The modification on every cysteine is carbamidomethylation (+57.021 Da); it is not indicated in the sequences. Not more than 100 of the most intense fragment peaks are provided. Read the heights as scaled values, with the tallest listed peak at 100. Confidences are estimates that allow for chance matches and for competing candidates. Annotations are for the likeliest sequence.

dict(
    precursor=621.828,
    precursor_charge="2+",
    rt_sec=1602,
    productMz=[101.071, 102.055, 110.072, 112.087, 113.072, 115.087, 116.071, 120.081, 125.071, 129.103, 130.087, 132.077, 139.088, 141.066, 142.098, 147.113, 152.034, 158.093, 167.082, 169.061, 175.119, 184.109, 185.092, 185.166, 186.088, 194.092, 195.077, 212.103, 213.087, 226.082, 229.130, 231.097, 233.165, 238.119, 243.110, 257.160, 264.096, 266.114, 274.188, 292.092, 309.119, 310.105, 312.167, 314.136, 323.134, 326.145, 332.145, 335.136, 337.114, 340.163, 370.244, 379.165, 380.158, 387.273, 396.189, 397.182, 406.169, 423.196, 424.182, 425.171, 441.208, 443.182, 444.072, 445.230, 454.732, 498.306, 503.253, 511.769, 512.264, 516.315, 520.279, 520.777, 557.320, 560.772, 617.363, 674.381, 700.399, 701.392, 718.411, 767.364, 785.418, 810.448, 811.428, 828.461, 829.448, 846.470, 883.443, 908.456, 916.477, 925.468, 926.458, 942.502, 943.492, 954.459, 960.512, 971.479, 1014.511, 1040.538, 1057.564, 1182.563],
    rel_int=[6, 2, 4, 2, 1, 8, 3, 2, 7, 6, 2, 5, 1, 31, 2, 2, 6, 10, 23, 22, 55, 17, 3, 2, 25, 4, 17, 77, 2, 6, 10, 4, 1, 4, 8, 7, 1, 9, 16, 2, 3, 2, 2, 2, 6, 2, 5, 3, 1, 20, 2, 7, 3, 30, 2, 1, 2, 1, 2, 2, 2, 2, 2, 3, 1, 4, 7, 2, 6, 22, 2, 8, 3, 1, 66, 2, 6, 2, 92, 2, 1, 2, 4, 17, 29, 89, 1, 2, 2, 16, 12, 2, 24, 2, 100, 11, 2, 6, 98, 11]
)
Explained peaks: 175.119 -> y1 +R; 274.188 -> y2 +V; 387.273 -> y3 +L; 516.315 -> y4 +E; 617.363 -> y5 +T; 718.411 -> y6 +T; 846.470 -> y7 +Q; 960.512 -> y8 +N; 1057.564 -> y9 +P; 186.088 -> b2 +AN; 397.182 -> b4 +PN; 257.160 -> y2-NH3; 370.244 -> y3-NH3; 498.306 -> y4-H2O; 700.399 -> y6-H2O; 828.461 -> y7-H2O; 829.448 -> y7-NH3; 942.502 -> y8-H2O; 943.492 -> y8-NH3; 1040.538 -> y9-NH3; 520.279 -> y9-H2O++; 520.777 -> y9-NH3++; 169.061 -> b2-NH3; 266.114 -> b3-NH3; 380.158 -> b4-NH3; 158.093 -> a2; 184.109 -> internal NP-CO; 212.103 -> internal NP; 213.087 -> internal TE-H2O; 231.097 -> internal TE; 243.110 -> internal NQ; 314.136 -> internal TTE-H2O; 326.145 -> internal NPN; 332.145 -> internal TTE; 340.163 -> internal PNQ; 441.208 -> internal PNQT; 445.230 -> internal TTEL; 101.071 -> immonium Q; 102.055 -> immonium E; 112.087 -> immonium R-NH3
Proposed peptides:
#1 ANPNQTTELVR: 0.99
Molecular formula: C51H87N17O19
Intensity explained: 76%
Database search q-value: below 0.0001
From protein: Aspartyl/glutamyl-tRNA(Asn/Gln) amidotransferase subunit B (gatB, A0AA87TEE4)
Residues whose order the peaks leave open: A1-N2

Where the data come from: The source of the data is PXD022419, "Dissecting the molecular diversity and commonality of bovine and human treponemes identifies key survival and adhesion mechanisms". Recorded for this sample: material: cell pellet. Digestion of the proteins employed trypsin. Measured on Q Exactive.